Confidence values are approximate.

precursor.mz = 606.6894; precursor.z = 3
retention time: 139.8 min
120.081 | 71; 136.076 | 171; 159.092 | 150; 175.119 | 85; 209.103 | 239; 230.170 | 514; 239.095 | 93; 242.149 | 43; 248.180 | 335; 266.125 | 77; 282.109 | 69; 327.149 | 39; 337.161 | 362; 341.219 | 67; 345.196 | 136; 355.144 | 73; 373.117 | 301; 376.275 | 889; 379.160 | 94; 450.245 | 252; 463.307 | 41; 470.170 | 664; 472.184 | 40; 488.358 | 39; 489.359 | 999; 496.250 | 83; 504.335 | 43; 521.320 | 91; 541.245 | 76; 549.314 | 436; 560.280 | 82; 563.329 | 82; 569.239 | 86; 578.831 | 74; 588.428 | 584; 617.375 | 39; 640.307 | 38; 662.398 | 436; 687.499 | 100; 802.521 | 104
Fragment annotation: {"489.359": "y2", "376.275": "y1", "470.170": "internal PPC[Carbamidomethyl]D", "588.428": "y3", "230.170": "cleaved tag", "549.314": "b5", "662.398": "b6", "337.161": "b3", "373.117": "internal PC[Carbamidomethyl]D", "450.245": "b4", "209.103": "b2", "802.521": "y5", "687.499": "y4", "521.320": "a5", "569.239": "internal PPC[Carbamidomethyl]DV", "266.125": "internal HQ", "578.831": "y8^2", "355.144": "internal PPC[Carbamidomethyl]", "341.219": "internal QLV", "242.149": "internal QL", "472.184": "internal PC[Carbamidomethyl]DV"}
Best match: AHQLVLPPC[Carbamidomethyl]DVVIK[TMT6plex] (confidence 0.99)
Molecular formula: C80[13C]4H141N20[15N]O21S | Theoretical neutral mass: 1817.0436 Da | Matched intensity: 78% | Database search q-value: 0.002 | Measured neutral mass: 1817.046 Da

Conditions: The sample derives from Homo sapiens. The sample: material: lung tissue; clinical group: never-smoker lung adenocarcinoma without EGFR or ALK alteration; extract: tryptic peptides, high-pH reversed-phase fraction, global proteome; fraction: 14. Digestion: trypsin. Setup: Q Exactive, HCD.